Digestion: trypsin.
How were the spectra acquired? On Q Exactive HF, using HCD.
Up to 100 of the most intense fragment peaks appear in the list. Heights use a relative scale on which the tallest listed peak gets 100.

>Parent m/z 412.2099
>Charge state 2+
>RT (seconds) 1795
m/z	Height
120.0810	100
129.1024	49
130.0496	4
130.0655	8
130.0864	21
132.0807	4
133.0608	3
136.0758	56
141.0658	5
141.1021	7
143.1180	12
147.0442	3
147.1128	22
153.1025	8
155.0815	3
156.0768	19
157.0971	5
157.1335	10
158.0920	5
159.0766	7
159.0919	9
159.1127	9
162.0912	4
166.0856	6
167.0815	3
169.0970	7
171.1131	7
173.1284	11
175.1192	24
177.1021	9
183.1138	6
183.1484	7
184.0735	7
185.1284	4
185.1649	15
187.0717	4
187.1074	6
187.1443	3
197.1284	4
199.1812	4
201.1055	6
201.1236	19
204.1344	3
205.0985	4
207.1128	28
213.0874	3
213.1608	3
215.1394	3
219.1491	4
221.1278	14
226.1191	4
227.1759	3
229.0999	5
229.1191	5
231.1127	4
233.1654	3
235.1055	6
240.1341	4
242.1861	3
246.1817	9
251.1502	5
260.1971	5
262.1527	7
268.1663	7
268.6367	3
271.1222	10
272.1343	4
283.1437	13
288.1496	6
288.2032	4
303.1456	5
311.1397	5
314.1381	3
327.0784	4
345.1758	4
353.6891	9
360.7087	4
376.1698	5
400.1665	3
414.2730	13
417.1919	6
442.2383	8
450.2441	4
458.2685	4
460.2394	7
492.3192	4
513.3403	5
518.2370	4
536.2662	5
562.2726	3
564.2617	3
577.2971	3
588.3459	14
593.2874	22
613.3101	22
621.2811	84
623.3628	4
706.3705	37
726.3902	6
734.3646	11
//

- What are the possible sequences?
  MREFGIA - very likely, 90%

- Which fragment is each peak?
  m/z 536.2662: y5
m/z 288.1496: b2
m/z 417.1919: b3
m/z 564.2617: b4
m/z 621.2811: b5
m/z 311.1397: b5(2+)
m/z 734.3646: b6
m/z 185.1284: y2-H2O
m/z 271.1222: b2-NH3
m/z 400.1665: b3-NH3
m/z 593.2874: a5
m/z 706.3705: a6
m/z 120.0810: Imm-F

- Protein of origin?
  Peroxisomal acyl-coenzyme A oxidase 1 (Acox1, Q9R0H0), residues 74 to 80 (other genes whose proteins hold it: 1).